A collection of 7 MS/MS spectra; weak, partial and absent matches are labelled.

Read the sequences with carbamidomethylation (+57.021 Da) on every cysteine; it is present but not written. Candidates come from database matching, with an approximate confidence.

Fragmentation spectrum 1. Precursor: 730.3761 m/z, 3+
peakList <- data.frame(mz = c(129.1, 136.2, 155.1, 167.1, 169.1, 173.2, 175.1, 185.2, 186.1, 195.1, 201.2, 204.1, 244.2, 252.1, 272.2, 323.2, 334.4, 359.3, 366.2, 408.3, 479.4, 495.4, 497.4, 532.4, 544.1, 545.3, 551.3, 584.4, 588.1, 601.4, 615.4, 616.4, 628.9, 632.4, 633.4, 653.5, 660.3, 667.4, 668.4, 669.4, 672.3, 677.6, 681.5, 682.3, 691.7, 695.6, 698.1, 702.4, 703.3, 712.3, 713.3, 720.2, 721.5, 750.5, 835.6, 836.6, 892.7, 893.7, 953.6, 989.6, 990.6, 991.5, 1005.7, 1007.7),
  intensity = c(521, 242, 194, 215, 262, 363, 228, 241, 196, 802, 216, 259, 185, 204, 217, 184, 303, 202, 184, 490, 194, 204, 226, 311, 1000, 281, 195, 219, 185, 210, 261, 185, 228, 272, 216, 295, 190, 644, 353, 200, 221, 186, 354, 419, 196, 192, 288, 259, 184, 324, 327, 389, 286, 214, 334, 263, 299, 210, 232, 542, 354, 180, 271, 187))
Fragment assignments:
175.1 y1
173.2 y3++
667.4 y7
334.4 y7++
835.6 y9
892.7 y10
989.6 y11
495.4 y11++
544.1 y12++
720.2 y16++
584.4 b6
721.5 y8-NH3
653.5 b7-H3PO4
750.5 b8-H3PO4
1005.7 b11-H3PO4
628.9 b14-H3PO4++
677.6 b15-H3PO4++
713.3 b16-H3PO4++
698.1 precursor-H3PO4+++
668.4 y7 isotope
893.7 y10 isotope
990.6 y11 isotope
Top candidate: KTSGPLS(+79.97)PPTGPPGPAPAGPAVR 0.80 / KTS(+79.97)GPLSPPTGPPGPAPAGPAVR 0.05 / another sequence or form 0.15
The peaks do not settle the modification site.

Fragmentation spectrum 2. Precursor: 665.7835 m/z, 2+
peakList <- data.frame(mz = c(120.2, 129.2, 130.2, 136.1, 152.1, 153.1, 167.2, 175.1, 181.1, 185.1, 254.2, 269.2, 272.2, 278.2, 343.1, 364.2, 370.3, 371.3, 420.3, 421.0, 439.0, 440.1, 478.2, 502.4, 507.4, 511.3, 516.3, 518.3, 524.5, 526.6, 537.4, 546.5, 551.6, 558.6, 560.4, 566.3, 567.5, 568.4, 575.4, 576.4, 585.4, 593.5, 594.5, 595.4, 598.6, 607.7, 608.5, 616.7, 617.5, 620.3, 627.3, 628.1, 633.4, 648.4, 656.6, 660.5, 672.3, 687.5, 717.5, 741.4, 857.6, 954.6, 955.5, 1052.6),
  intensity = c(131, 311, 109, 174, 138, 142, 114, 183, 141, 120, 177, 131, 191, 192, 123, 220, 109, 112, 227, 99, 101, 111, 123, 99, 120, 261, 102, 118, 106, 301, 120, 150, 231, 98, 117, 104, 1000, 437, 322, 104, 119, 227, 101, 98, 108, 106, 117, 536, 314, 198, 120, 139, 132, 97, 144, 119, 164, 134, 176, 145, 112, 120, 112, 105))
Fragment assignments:
269.2 y2
370.3 y3
507.4 y4
620.3 y5
717.5 y6
1052.6 y9
575.4 y10++
857.6 y8-H3PO4
954.6 y9-H3PO4
181.1 b2-H3PO4
278.2 b3-H3PO4
516.3 b5-H3PO4
526.6 y10-H3PO4++ or y9++
616.7 precursor-H3PO4++
Top candidate: T(+79.97)PPAS(+79.97)PLHTHI 0.99
Elemental formula: C53H85N15O21P2 | Calculated monoisotopic mass: 1329.5520 Da | Matched intensity: 24%

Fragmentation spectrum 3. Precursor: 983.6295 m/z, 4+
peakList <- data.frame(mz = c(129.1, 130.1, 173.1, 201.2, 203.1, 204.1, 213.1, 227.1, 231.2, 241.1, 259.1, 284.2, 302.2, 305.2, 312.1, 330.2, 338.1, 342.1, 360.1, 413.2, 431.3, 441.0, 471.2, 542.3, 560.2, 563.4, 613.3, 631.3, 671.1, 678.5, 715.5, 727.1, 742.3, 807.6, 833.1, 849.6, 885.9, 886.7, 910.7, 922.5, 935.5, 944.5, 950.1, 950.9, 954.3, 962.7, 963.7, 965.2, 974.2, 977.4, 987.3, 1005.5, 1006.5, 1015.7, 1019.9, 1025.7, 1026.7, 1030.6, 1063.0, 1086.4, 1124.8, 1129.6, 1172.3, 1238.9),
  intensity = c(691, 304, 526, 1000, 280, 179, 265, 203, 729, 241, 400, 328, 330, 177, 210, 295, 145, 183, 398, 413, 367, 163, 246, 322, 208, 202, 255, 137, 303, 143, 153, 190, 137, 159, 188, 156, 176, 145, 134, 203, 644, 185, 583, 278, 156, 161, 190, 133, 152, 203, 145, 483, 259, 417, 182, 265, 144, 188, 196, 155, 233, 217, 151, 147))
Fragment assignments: none
Top candidate: unknown

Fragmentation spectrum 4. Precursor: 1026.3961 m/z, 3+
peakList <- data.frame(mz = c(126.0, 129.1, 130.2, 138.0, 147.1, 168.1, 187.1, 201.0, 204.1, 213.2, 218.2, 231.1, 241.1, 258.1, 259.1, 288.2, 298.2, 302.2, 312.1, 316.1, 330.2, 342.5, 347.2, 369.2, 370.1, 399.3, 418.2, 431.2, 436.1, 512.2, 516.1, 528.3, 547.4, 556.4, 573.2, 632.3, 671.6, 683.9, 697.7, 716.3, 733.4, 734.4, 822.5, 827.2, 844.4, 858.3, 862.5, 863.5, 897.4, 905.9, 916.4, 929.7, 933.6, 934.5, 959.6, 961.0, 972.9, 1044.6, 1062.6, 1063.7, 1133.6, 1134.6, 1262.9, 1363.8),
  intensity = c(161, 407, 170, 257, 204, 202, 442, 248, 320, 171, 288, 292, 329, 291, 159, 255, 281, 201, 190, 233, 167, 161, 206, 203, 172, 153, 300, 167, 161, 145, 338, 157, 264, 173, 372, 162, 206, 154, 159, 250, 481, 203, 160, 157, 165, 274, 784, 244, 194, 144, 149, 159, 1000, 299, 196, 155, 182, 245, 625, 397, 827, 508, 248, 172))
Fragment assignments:
147.1 y1
218.2 y2
347.2 y3
418.2 y4
547.4 y5
733.4 y7
862.5 y8
933.6 y9
1062.6 y10
1133.6 y11
1262.9 y12
1363.8 y13
187.1 b2
827.2 b7
972.9 b17++
129.1 y1-H2O
844.4 y8-H2O
916.4 y9-NH3
959.6 b18-H3PO4++ or y18-H2O++
1044.6 b10-H3PO4 or y10-H2O
734.4 y7 isotope
863.5 y8 isotope
934.5 y9 isotope
1063.7 y10 isotope
1134.6 y11 isotope
Top candidate: EGSS(+79.97)EKEEGEQEEGETEAEAEGEEAEAK 0.55 / EGS(+79.97)SEKEEGEQEEGETEAEAEGEEAEAK 0.45
The peaks do not settle the modification site.

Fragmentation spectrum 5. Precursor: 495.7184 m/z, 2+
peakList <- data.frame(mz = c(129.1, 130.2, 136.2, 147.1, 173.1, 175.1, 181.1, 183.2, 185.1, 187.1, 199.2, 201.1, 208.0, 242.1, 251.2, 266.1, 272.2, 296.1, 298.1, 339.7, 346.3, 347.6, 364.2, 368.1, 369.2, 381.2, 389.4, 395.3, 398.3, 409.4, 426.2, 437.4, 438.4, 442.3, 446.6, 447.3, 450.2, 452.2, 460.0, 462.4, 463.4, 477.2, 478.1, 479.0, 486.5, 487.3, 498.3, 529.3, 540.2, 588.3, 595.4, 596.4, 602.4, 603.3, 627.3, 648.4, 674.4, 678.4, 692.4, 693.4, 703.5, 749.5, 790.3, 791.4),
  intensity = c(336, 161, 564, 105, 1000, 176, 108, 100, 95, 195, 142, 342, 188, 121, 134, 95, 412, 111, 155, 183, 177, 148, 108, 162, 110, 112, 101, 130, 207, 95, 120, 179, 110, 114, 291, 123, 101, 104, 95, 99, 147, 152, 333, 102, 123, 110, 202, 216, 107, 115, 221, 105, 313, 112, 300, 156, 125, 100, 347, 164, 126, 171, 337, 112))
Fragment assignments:
175.1 y1
272.2 y2
540.2 y4
627.3 y5
790.3 y6
452.2 y7++
201.1 b2
364.2 b3
442.3 y4-H3PO4
529.3 y5-H3PO4
692.4 y6-H3PO4
173.1 a2
136.2 imm(Y)
693.4 y6-H3PO4 isotope
791.4 y6 isotope
Top candidate: SLYSTS(+79.97)PR 0.85 / SLYST(+79.97)SPR 0.05
The peaks do not settle the modification site.
Elemental formula: C39H64N11O17P | Calculated monoisotopic mass: 989.4219 Da | Matched intensity: 38%

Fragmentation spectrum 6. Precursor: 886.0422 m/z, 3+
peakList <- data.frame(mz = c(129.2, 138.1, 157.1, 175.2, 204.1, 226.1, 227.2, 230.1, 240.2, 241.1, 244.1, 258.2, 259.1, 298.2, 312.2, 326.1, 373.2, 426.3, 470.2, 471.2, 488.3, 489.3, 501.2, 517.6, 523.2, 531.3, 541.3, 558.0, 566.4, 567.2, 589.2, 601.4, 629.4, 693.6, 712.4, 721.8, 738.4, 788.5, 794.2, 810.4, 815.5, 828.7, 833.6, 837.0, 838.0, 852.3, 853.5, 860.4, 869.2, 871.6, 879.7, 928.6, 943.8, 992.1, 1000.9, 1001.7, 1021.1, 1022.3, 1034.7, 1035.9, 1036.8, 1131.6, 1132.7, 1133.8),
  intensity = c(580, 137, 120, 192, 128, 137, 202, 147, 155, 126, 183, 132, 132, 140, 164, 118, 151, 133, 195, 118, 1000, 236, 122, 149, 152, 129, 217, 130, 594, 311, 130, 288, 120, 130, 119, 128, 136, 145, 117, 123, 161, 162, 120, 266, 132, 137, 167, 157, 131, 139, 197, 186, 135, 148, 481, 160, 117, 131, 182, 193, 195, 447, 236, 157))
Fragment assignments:
175.2 y1
488.3 y4
601.4 y5
738.4 y6
1034.7 y9
1131.6 y10
566.4 y10++
871.6 y18++
928.6 y20++
1021.1 y23++
230.1 b3
860.4 b24++
1000.9 y24-H3PO4++
541.3 b8-H2O
531.3 a8
373.2 a6 or y3-H2O
470.2 b7-H2O or y4-H2O
853.5 precursor-H3PO4+++
489.3 y4 isotope
1132.7 y10 isotope
Top candidate: GGDGGGSAGGGAGGGSGGGAGS(+79.97)PPQAHLPSER 0.98
Elemental formula: C101H159N38O45P | Calculated monoisotopic mass: 2655.1059 Da | Matched intensity: 44%

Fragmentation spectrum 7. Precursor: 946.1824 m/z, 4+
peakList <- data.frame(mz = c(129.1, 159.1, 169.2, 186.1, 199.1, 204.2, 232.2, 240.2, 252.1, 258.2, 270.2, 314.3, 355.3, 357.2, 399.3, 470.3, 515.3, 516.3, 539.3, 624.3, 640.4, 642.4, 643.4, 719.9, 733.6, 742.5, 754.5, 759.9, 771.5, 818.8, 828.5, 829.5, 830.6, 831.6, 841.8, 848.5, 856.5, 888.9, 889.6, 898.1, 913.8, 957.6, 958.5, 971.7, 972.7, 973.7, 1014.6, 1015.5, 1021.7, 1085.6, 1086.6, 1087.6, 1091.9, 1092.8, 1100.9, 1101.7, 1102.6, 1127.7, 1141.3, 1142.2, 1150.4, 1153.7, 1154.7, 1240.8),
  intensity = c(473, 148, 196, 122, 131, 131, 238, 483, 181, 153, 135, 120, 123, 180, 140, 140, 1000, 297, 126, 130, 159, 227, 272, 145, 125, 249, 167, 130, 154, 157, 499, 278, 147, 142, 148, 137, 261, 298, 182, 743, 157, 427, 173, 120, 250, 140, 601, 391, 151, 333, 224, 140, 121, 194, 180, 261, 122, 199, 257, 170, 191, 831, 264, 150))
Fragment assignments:
232.2 y2
515.3 y4
643.4 y5
771.5 y6
828.5 y7
957.6 y8
1014.6 y9
1085.6 y10
742.5 y14++
258.2 b2
355.3 b3
1021.7 b18++
1150.4 b21++
240.2 b2-H2O
972.7 b18-H3PO4++
1100.9 b20++ or b21-H3PO4++
159.1 imm(W)
516.3 y4 isotope
829.5 y7 isotope
958.5 y8 isotope
1015.5 y9 isotope
1086.6 y10 isotope
Top candidate: EKPTDTEGLEGS(+79.97)PEKHEPSAVPATEAGEGQQPWGR 0.70 / EKPTDTEGLEGSPEKHEPS(+79.97)AVPATEAGEGQQPWGR 0.15
The peaks do not settle the modification site.

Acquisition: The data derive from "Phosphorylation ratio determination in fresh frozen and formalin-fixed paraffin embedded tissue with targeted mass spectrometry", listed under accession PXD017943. The specimen is from Homo sapiens. Spectrometer: Orbitrap Fusion Lumos. Fragments were measured at unit resolution, so match them within 0.5 m/z.